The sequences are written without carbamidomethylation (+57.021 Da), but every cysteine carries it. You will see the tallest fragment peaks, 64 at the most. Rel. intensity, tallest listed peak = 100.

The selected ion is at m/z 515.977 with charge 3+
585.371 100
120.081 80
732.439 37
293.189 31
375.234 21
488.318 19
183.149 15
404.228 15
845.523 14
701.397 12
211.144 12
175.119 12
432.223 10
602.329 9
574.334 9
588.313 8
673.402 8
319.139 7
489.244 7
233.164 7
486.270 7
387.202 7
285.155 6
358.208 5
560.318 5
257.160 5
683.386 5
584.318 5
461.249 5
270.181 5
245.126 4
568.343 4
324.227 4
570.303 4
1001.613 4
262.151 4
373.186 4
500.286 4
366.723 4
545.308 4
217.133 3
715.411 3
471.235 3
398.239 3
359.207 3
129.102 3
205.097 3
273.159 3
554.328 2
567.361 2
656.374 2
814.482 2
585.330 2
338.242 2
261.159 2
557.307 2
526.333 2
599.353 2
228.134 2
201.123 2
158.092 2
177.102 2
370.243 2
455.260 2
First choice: FGVLQRLTLADKGK
Chance of being right: 75%
Observed mass: 1544.909 Da
Matched peaks: immonium F = 120.081; y7 = 732.439; y8 = 845.523; b6 = 701.397; y7-NH3++ = 358.208; b6-H2O = 683.386; internal GVL = 270.181; y9 = 1001.613; y5-H2O = 500.286; y7++ = 366.723; b5 = 545.308; y7-NH3 = 715.411; internal GVLQ = 398.239; y1-H2O = 129.102; b2 = 205.097; b7 = 814.482; a2 = 177.102

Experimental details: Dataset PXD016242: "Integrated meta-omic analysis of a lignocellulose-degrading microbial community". Conditions of this sample: organism: SEM1b microbial consortium (Ruminiclostridium thermocellum, Coprothermobacter proteolyticus, Methanothermobacter thermautotrophicus and others); material: cells from culture; medium: spruce cellulose medium; time: 18 h. The enzyme used for digestion was trypsin. MS/MS on Q Exactive, fragmentation by HCD.